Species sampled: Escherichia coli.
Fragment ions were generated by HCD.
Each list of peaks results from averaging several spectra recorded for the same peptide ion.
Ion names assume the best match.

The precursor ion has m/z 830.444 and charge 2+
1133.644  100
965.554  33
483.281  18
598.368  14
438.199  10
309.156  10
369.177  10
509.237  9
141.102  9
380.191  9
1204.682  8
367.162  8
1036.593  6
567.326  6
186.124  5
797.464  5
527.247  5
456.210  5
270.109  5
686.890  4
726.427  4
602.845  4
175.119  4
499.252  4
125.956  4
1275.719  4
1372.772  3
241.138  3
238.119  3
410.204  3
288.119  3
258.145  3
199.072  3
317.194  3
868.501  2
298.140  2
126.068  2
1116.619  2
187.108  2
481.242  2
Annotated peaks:
- 175.119: y1 +R
- 317.194: y3 +AA
- 598.368: y6 +PAL
- 726.427: y7 +Q
- 797.464: y8 +A
- 868.501: y9 +A
- 965.554: y10 +P
- 483.281: y10^2+
- 1036.593: y11 +A
- 1133.644: y12 +P
- 567.326: y12^2+
- 1204.682: y13 +A
- 602.845: y13^2+
- 1275.719: y14 +A
- 1372.772: y15 +P
- 686.890: y15^2+
- 288.119: b3 +ESA
- 456.210: b5 +PA
- 527.247: b6 +A
- 1116.619: y12-17
- 199.072: b2-18
- 270.109: b3-18
- 367.162: b4-18
- 438.199: b5-18
- 509.237: b6-18
- 499.252: a6
What it could be:
1. ESAPAAPAPAAQPALAAR - 99%
Chemical formula: C72H118N22O23
Bonds covered: 12 of 17
Order not fixed by the main ion series: E1-A3, P13-L15